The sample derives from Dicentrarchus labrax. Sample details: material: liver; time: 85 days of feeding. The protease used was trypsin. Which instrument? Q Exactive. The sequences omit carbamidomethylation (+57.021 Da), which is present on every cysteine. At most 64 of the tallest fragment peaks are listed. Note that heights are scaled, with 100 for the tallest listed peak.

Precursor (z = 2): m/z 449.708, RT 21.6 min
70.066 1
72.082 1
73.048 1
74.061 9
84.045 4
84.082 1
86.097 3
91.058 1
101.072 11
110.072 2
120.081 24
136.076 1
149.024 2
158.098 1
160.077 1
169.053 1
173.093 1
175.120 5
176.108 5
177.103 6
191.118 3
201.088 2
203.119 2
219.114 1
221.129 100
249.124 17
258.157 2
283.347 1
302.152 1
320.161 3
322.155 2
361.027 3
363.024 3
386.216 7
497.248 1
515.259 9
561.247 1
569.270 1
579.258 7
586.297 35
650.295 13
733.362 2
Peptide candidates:
1. TFAEQM[Oxidation]R, high, 95%
Calculated mass: 897.4015 Da
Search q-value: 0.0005
Labelled peaks:
ion	m/z
a1	74.061
E-18 immonium	84.045
Q immonium	101.072
F immonium	120.081
AE-28 internal	173.093
y1	175.120
FA-28 internal	191.118
AE internal	201.088
FA internal	219.114
a2	221.129
b2	249.124
y2-64	258.157
b3-18	302.152
b3	320.161
y2	322.155
y3-64	386.216
y4-64	515.259
y4-18	561.247
y4	579.258
y5-64	586.297
y5	650.295
y6-64	733.362